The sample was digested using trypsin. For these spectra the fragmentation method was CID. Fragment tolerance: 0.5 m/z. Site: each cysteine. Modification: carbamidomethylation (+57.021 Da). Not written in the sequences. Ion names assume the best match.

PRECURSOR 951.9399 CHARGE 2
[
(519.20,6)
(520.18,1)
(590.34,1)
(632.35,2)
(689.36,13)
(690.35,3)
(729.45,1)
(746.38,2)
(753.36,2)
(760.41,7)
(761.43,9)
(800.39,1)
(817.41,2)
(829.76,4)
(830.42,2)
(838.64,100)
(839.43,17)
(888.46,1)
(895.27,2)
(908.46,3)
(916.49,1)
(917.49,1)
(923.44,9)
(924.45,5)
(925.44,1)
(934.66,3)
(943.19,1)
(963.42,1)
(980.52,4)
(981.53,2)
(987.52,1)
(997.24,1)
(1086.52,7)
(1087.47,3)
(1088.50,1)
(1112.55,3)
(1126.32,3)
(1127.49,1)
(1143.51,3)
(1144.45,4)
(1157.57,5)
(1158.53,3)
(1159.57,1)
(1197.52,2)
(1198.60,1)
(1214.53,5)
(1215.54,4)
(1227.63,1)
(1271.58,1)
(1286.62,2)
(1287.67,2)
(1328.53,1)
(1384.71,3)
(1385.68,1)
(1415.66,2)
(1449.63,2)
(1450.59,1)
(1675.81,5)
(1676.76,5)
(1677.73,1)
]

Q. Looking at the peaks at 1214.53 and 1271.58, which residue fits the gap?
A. The observed gap, 57.05, agrees with the residue mass of glycine (G), 57.02.

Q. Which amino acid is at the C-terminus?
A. K = lysine.

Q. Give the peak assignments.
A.
519.20: y4
520.18: y4 isotope
632.35: y5
689.36: y6
690.35: y6 isotope
746.38: b6
760.41: y7
817.41: b7
838.64: y14^2
923.44: y8
924.45: y8 isotope
980.52: b8
981.53: b8 isotope
1086.52: y9
1087.47: y9 isotope
1143.51: b9
1157.57: y10
1158.53: y10 isotope
1214.53: b10
1215.54: b10 isotope
1271.58: b11
1286.62: y11
1287.67: y11 isotope
1384.71: b12
1385.68: b12 isotope
1675.81: y14
1676.76: y14 isotope

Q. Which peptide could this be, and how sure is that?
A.
* NLPEYEAYYAGLNEEK (99%)

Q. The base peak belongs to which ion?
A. Assignment for m/z 838.64: y14^2, i.e. the last 14 residues (PEYEAYYAGLNEEK), charge 2+.